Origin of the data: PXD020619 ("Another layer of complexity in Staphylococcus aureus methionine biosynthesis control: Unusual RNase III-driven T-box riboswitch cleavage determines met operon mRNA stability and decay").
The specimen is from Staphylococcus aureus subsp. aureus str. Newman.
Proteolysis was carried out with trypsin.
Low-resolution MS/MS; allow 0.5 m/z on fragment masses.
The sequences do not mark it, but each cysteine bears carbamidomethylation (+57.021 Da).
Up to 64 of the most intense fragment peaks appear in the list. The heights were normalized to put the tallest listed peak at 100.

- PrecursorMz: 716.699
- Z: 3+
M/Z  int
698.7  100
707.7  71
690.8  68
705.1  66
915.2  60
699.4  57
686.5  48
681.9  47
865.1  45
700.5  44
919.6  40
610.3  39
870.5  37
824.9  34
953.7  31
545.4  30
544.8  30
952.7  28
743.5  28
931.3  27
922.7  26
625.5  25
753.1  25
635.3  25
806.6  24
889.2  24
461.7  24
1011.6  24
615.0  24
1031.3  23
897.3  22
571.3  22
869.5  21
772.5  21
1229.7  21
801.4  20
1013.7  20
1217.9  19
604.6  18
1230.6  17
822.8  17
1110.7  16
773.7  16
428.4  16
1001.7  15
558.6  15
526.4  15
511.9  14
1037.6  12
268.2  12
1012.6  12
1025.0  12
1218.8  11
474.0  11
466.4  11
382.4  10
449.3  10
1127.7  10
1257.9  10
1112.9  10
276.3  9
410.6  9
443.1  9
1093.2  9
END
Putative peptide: LEQEYSK[Label:13C(6)15N(2)]DDIFQVYLNK[Label:13C(6)15N(2)]
Conf.: 99%
Could also be: none
PTMs: a heavy SILAC label on K7 and a heavy SILAC label on K17
Elemental formula: C85[13C]12H146N18[15N]4O32
Bond coverage: 8 of 16
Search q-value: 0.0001
Protein match: Penicillin binding protein 2 (pbpB, A0A0H3KCS5)
Location: 178-194
Organism: Staphylococcus aureus
Observed mass: 2147.075 Da
Residues the ladder does not order: L1-E2, Q3-E4, S6-I10, L15-K17
Fragment ions: y3 (382.4) | y4 (545.4) | y6 (772.5) | y7 (919.6) | y12(2+) (743.5) | y13(2+) (824.9) | y15(2+) (953.7) | b10 (1229.7) | b12(2+) (753.1) | b7-17 (869.5) | b10 iso1 (1230.6)